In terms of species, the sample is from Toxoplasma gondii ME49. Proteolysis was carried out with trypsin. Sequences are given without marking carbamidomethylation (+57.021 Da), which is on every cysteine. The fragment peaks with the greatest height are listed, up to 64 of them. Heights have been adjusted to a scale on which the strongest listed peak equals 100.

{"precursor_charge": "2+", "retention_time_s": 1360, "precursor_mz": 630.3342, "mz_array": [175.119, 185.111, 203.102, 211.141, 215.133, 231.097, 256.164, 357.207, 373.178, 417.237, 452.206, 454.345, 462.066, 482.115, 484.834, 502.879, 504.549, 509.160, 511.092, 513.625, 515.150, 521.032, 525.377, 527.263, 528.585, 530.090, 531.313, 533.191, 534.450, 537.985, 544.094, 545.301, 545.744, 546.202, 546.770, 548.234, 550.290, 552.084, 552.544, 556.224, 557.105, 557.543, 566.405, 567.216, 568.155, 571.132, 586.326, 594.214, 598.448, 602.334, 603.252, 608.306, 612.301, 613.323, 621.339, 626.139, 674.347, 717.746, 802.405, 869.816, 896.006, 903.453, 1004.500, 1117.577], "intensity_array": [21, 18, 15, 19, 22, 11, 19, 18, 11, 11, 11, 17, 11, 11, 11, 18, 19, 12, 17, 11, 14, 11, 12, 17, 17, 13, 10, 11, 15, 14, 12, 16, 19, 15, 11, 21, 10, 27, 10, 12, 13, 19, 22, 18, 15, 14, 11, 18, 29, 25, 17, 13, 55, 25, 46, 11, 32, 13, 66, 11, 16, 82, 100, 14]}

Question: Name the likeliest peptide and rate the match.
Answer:
1) AALTTQEQIER, high, 99%

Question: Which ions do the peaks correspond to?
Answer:
175.119: y1 +R
417.237: y3 +IE
545.301: y4 +Q
674.347: y5 +E
802.405: y6 +Q
903.453: y7 +T
1004.500: y8 +T
1117.577: y9 +L
256.164: b3 +AAL
357.207: b4 +T
586.326: b6 +TQ
550.290: y9-H2O++
621.339: parent-H2O++

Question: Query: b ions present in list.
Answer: b3, b4 and b6.